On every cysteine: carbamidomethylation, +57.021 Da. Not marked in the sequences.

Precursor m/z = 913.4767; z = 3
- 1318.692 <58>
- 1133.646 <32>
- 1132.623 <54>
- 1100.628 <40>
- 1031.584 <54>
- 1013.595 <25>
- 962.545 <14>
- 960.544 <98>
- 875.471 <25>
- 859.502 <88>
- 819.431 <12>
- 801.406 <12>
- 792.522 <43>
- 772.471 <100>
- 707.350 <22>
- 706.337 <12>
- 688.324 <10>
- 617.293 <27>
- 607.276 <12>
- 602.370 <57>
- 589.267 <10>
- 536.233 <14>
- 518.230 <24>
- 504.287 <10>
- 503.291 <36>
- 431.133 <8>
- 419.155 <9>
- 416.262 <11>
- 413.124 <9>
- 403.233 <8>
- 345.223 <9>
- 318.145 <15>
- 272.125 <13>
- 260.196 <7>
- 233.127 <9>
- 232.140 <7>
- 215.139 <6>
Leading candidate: VGDYTVAIGNPYGLGETATSGIVSALGR
Certainty: confident
PTMs: none; Precursor mass error: +5.8 ppm; Observed mass: 2737.408 Da
Identified fragments:
232.140  y2
272.125  b3
318.145  internal PYG
345.223  y3
416.262  y4
503.291  y5
518.230  b5-H2O
536.233  b5
602.370  y6
617.293  b6-H2O
688.324  b7-H2O
706.337  b7
772.471  y8
801.406  b8-H2O
819.431  b8
859.502  y9
960.544  y10
1031.584  y11
1132.623  y12
1318.692  y14

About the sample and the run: Proteins were digested with trypsin. The fragmentation method was HCD, and the measurements were made on Q Exactive HF.